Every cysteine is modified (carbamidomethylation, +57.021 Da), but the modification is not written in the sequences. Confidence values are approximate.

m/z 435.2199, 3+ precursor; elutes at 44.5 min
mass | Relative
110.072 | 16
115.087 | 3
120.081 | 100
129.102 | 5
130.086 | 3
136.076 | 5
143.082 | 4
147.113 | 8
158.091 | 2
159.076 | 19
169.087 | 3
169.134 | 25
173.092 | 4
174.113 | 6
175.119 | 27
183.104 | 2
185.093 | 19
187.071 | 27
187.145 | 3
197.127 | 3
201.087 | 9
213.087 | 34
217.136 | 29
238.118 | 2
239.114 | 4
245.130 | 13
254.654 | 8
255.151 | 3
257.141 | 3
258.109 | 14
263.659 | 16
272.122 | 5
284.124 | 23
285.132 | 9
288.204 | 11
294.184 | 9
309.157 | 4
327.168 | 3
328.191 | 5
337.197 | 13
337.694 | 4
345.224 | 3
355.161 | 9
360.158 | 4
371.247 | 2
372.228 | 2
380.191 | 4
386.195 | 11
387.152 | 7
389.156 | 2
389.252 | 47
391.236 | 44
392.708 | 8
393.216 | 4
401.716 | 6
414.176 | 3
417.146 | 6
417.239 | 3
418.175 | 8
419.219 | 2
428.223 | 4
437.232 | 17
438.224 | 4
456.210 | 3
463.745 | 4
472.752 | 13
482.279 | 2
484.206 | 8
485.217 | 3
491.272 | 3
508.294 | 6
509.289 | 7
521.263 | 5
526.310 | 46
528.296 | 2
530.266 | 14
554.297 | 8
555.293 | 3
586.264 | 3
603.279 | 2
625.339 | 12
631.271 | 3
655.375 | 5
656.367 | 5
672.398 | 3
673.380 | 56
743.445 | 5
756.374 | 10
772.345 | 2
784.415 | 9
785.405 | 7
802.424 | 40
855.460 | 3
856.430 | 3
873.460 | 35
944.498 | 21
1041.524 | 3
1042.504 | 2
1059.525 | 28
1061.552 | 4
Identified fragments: {"120.081": "F immonium", "673.380": "y5", "389.252": "y3", "526.310": "y4", "802.424": "y6", "873.460": "y7", "213.087": "internal PD", "217.136": "a2", "1059.525": "y9", "187.071": "internal DA", "175.119": "y1", "284.124": "internal PDA", "944.498": "y8", "159.076": "internal DA-CO", "185.093": "internal PD-CO", "437.232": "y7++", "263.659": "y4++", "110.072": "H immonium", "530.266": "y9++", "258.109": "internal DAA", "337.197": "y5++", "472.752": "y8++", "245.130": "b2", "288.204": "y2", "386.195": "y10+++", "355.161": "internal PDAA", "784.415": "y6-H2O", "201.087": "internal AE", "254.654": "y4-H2O++", "392.708": "y6-H2O++", "484.206": "internal PDAAE", "387.152": "internal DAAE", "509.289": "y4-NH3", "401.716": "y6++", "328.191": "y5-H2O++", "521.263": "y9-H2O++", "655.375": "y5-H2O", "143.082": "internal AA", "360.158": "b3", "463.745": "y8-H2O++", "239.114": "internal HT", "173.092": "internal AE-CO", "856.430": "y7-NH3", "631.271": "b6", "115.087": "internal AA-CO", "485.217": "internal AEFH", "414.176": "internal EFH", "603.279": "a6", "1042.504": "y9-NH3", "372.228": "y3-NH3", "158.091": "y1-NH3"}
Putative peptide: FPDAAEFHTIR, probability 99%
Molecular formula: C60H86N16O17 | Theoretical neutral mass: 1302.6357 Da | Mass error: +1.7 ppm | Bonds covered: 10 of 10 | Precursor neutral mass: 1302.638 Da

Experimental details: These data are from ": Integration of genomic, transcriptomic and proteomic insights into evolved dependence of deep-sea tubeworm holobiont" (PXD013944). The sample: organism: Paraescarpia echinospica with endosymbiont; material: trophosome; setting: deep-sea cold seep. Proteolysis: trypsin. Acquired on LTQ Orbitrap.